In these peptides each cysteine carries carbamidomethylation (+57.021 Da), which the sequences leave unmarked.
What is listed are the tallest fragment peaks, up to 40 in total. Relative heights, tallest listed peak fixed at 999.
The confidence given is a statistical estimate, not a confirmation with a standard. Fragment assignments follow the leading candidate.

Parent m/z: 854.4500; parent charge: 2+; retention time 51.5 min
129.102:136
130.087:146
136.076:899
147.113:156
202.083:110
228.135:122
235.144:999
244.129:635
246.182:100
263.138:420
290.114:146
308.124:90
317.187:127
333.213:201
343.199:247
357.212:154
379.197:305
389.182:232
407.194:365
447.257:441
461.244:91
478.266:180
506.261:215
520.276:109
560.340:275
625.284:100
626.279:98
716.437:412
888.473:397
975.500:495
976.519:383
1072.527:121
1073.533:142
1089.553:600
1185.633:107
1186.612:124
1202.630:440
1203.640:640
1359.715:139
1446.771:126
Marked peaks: y1 +K at 147.113 | y2 +V at 246.182 | y3 +S at 333.213 | y4 +N at 447.257 | y5 +I at 560.340 | y7 +GV at 716.437 | y9 +GD at 888.473 | y10 +S at 975.500 | y11 +N at 1089.553 | y12 +L at 1202.630 | b2 +VY at 263.138 | b4 +SG at 407.194 | b5 +V at 506.261 | y1-H2O at 129.102 | y1-NH3 at 130.087 | y11-NH3 at 1072.527 | y12-NH3 at 1185.633 | b4-H2O at 389.182 | a2 at 235.144 | a4 at 379.197 | a5 at 478.266 | NS internal at 202.083 | LN internal at 228.135 | SGV internal at 244.129 | YSG-H2O internal at 290.114 | YSG internal at 308.124 | SGVL internal at 357.212 | imm(Y) at 136.076 | y11-NH3 M+1 at 1073.533 | y12 M+1 at 1203.640
Possible identities:
#1 VYSGVLNSGDGVINSVK	99%
Mods: none; Chemical formula: C74H122N20O26; Theoretical neutral mass: 1706.8839 Da; Precursor mass error: +0.9 ppm; Intensity explained: 86%; Bond coverage: 12 of 16; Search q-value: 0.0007; Measured neutral mass: 1706.885 Da

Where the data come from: The digest was prepared with trypsin.